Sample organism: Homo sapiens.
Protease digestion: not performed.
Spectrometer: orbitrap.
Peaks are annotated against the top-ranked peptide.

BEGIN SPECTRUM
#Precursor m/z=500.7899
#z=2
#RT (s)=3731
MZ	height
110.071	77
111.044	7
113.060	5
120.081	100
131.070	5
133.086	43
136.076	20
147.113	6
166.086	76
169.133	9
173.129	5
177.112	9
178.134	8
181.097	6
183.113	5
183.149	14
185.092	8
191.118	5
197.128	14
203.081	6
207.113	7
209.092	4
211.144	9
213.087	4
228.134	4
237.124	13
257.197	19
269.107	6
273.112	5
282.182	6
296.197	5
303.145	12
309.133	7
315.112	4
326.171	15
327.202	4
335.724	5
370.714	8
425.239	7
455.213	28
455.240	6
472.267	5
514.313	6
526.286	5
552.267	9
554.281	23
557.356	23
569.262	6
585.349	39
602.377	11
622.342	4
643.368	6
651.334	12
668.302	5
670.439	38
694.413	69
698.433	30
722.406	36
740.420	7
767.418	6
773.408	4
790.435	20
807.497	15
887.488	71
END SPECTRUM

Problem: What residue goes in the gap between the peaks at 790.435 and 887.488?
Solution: The difference is 97.053, which corresponds to proline (P), residue mass 97.053.

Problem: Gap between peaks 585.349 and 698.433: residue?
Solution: The interval measures 113.084 and matches leucine or isoleucine (L/I), residue mass 113.084.

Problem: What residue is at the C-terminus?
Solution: The residue is phenylalanine (F).

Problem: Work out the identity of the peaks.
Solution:
166.086 → y1
303.145 → y2
643.368 → y5
790.435 → y6
887.488 → y7
211.144 → b2
514.313 → b4
585.349 → b5
698.433 → b6
773.408 → y6-NH3
183.149 → a2
557.356 → a5
670.439 → a6
472.267 → PFRA internal
722.406 → PFRALH internal
110.071 → immonium H
120.081 → immonium F

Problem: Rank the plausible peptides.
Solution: LPFRALHF
Conf.: secure, 99%

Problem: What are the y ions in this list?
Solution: y1, y2, y5, y6 and y7.

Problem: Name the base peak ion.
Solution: The signal at m/z 120.081 corresponds to immonium F, namely the immonium ion of phenylalanine.

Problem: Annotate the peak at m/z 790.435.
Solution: The annotation at m/z 790.435 is y6, which stands for the last 6 residues (FRALHF), charge 1+.